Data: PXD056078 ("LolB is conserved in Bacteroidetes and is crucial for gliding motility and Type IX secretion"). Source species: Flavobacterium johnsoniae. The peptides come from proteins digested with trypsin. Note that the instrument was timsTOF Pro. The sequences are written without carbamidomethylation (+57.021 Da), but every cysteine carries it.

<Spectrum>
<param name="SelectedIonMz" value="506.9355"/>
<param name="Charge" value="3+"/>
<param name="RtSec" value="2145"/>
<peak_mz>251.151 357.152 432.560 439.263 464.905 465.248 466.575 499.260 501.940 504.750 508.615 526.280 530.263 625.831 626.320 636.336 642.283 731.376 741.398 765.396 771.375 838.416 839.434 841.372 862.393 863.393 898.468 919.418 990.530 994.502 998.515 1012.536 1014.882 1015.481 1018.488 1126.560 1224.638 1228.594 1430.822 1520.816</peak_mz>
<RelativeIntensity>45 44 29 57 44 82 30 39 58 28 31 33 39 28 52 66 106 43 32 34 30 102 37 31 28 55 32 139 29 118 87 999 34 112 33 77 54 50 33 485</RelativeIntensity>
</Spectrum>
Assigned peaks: [(642.283, "b5"), (1126.560, "b9"), (636.336, "y5"), (439.263, "y7(2+)"), (626.320, "y10-NH3(2+)"), (251.151, "b2"), (499.260, "b8(2+)"), (625.831, "y10-H2O(2+)")]
Candidate: HIEFDLKNEVFK - good, 90%
PTMs: none | Formula: C71H107N17O20 | Monoisotopic mass: 1517.7878 Da | Mass error: -2.1 ppm